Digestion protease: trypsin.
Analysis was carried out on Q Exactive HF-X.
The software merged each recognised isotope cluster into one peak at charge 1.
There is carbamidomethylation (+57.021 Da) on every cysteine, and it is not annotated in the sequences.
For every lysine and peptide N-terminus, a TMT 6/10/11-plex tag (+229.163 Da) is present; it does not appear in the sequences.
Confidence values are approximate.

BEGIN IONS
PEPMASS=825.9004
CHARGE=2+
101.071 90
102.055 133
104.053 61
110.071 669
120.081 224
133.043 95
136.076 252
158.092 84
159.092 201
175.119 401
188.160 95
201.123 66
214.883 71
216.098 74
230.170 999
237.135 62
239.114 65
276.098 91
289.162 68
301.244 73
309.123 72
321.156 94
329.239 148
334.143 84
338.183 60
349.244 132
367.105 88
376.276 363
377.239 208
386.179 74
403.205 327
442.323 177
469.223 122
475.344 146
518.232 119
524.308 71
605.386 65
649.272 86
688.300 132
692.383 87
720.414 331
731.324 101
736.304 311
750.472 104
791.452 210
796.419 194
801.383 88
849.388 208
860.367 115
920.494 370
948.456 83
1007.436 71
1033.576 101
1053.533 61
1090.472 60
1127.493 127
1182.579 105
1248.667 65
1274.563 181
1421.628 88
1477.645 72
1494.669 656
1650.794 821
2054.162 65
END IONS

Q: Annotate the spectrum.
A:
175.119	y1 +R
338.183	y2 +Y
469.223	y3 +M
1127.493	y9
1274.563	y10 +F
377.239	b1 +F
524.308	b2 +F
796.419	b5 +GNT
1053.533	b7 +WA
1182.579	b8 +E
158.092	y1-NH3
321.156	y2-NH3
349.244	a1
1650.794	precursor
102.055	Imm-E
104.053	Imm-M
120.081	Imm-F
136.076	Imm-Y
159.092	Imm-W
230.170	tag ion

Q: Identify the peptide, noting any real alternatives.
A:
#1 FFGNTWAEMYR - 99%

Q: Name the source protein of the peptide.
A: Aldo-keto reductase family 7 member A3 (AKR7A3, O95154), residues 223 to 233.

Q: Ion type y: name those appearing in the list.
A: y1, y2, y3, y9 and y10.

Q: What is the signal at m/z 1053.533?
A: It is b7 at m/z 1053.533: the first 7 residues (FFGNTWA), charge 1+.

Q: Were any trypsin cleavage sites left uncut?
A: Zero missed sites.